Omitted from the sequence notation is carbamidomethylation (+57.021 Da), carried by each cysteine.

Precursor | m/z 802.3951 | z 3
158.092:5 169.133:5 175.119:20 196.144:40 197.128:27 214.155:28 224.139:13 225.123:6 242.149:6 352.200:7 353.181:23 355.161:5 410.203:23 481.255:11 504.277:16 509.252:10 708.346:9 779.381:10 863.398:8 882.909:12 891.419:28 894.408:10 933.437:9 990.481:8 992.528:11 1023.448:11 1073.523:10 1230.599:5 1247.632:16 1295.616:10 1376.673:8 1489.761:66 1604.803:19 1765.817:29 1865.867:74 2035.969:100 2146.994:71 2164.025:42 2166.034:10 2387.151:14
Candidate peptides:
#1 QIQGLTCDLESLRGSNESLER 99%
Chemical formula: C97H165N31O38S; Theoretical neutral mass: 2404.1653 Da; Precursor mass error: -0.7 ppm; Intensity explained: 70%; Bonds covered: 10 of 20; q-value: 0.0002; Residues the ladder does not order: Q1-I2, G4-L5, C7-D8, S11-R13, G14-E17, S18-E20
Ion assignments: y1+ at 175.12, y4+ at 504.28, y8+ at 891.42, y11+ at 1247.63, y12+ at 1376.67, y13+ at 1489.76, y15++ at 882.91, y16+ at 1865.87, y16++ at 933.44, y18+ at 2035.97, y19+ at 2164.03, b2+ at 242.15, y1-NH3+ at 158.09, y11-NH3+ at 1230.60, y19-NH3+ at 2146.99, y19-H2O++ at 1073.52, b2-H2O+ at 224.14, b2-NH3+ at 225.12, b3-H2O+ at 352.20, b3-NH3+ at 353.18, b4-NH3+ at 410.20, a2+ at 214.16

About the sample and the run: Recorded for this sample: organism: Carassius carassius. Digestion: trypsin. Data were collected on Q Exactive.